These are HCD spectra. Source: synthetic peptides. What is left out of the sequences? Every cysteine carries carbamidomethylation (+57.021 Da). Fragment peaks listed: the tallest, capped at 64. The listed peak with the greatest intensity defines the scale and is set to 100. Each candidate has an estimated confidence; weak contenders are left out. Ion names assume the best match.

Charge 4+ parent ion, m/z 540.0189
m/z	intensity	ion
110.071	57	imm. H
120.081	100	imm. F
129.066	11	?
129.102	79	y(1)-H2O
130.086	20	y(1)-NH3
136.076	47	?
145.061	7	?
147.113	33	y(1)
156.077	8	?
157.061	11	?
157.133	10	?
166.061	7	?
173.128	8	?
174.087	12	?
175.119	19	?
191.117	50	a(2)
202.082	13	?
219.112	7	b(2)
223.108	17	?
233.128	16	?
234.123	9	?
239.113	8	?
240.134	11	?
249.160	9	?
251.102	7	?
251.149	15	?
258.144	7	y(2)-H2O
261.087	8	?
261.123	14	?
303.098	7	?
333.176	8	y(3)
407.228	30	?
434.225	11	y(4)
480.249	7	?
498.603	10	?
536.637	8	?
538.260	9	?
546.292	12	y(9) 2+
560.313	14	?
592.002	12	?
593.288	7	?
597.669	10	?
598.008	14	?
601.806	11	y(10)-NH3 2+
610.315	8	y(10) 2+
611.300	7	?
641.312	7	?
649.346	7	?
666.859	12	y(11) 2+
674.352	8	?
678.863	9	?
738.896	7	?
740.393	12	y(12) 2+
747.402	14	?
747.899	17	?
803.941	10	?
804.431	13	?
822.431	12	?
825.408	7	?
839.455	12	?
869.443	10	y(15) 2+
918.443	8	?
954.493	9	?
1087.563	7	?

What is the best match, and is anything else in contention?
AFNSGSNFIQHQRVHTGEK [99%]

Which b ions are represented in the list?
b2.

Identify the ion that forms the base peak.
That's imm. F at m/z 120.081, in other words the immonium ion of phenylalanine.

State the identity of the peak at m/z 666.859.
m/z 666.859 = y(11) 2+; the last 11 residues (IQHQRVHTGEK), charge 2+.